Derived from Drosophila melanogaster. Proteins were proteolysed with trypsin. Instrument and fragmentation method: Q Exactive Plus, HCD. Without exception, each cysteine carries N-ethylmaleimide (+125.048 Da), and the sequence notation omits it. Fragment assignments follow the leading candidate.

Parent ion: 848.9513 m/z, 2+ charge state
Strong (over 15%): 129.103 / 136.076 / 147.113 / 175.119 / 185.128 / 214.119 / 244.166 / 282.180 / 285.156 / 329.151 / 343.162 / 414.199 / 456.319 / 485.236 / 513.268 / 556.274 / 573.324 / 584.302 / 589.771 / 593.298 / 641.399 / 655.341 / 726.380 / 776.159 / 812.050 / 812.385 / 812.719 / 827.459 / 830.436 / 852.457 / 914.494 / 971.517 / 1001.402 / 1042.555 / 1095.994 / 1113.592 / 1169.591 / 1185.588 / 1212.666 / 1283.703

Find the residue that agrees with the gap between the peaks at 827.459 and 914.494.
They sit 87.035 apart, and that matches serine (S) (residue mass 87.032).

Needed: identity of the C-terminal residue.
Lysine (K)

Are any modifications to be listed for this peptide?
Modified: yes (deamidation on N13).

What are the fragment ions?
147.113: y1 +K | 456.319: y4 +PLV | 641.399: y6 +GQ | 827.459: y8 +AN(deam) | 914.494: y9 +S | 971.517: y10 +G | 1042.555: y11 +A | 1113.592: y12 +A | 1212.666: y13 +V | 1283.703: y14 +A | 214.119: b3 +AAA | 285.156: b4 +A | 414.199: b5 +E | 485.236: b6 +A | 584.302: b7 +V | 655.341: b8 +A | 726.380: b9 +A | 129.103: y1-H2O | 513.268: y11-NH3^2 | 343.162: internal-AAAE

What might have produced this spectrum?
AAAAEAVAAGSAN(deam)GQPLVK, 95%

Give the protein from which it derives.
non-specific serine/threonine protein kinase (AMPKalpha, Q5U118), residues 6 to 24.

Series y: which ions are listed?
y1, y4, y6, y8, y9, y10, y11, y12, y13 and y14.

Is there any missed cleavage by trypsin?
Zero.

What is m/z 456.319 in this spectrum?
m/z 456.319 is due to y4, that is, the last 4 residues (PLVK), charge 1+.